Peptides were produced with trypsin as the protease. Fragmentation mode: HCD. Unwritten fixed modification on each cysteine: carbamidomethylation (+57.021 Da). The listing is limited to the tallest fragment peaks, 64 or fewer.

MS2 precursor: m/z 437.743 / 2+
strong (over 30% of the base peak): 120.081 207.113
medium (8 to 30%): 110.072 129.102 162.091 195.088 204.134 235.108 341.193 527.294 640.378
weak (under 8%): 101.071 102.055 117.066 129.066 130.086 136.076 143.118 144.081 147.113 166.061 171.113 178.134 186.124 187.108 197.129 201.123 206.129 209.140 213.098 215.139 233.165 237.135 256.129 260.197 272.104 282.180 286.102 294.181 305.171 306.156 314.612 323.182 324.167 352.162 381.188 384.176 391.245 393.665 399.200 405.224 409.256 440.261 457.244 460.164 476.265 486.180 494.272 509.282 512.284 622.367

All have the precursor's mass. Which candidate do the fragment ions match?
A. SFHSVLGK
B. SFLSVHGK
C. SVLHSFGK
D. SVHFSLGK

Option B.

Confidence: 0.99
Marked peaks: 147.113 y1 | 204.134 y2 | 341.193 y3 | 440.261 y4 | 527.294 y5 | 640.378 y6 | 235.108 b2 | 129.102 y1-H2O | 130.086 y1-NH3 | 186.124 y2-H2O | 187.108 y2-NH3 | 323.182 y3-H2O | 324.167 y3-NH3 | 509.282 y5-H2O | 622.367 y6-H2O | 207.113 a2 | 195.088 internal HG | 201.123 internal LS | 209.140 internal VH-CO | 237.135 internal VH | 381.188 internal SVHG | 110.072 immonium H | 120.081 immonium F